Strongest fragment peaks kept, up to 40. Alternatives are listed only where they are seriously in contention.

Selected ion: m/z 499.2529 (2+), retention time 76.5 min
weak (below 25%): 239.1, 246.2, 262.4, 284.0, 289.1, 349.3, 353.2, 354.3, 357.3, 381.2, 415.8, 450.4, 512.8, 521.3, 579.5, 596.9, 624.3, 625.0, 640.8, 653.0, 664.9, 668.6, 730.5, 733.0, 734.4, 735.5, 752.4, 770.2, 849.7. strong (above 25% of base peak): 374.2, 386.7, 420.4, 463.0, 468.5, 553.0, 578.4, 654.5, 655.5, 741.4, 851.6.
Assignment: [+27.9949]-VEYGFQVK
Estimated probability: 90%
Runners-up: none in contention
Modified residues: formylation on the N-terminus; Formula: C47H68N10O14; Calculated monoisotopic mass: 996.4916 Da; Mass error: -0.4 ppm; Share of listed intensity explained: 30%; Cleavages seen: 5 of 7; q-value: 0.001; Observed mass: 996.491 Da; Order not shown by the fragments: V1-E2, V7-K8
Fragment assignments:
ion	m/z
b2-H2O+	239.1
y2+	246.2
y3-NH3+	357.3
y3+	374.2
y4+	521.3
y5+	578.4
y5+ iso1	579.5
b5+	624.3
b6-H2O+	734.4
y6+	741.4
b6+	752.4

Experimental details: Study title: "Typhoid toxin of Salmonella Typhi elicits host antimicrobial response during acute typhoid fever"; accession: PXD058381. Derived from Homo sapiens. The proteins were cleaved with trypsin. Setup: LTQ Orbitrap Elite, CID. Low-resolution MS/MS; allow 0.5 m/z on fragment masses.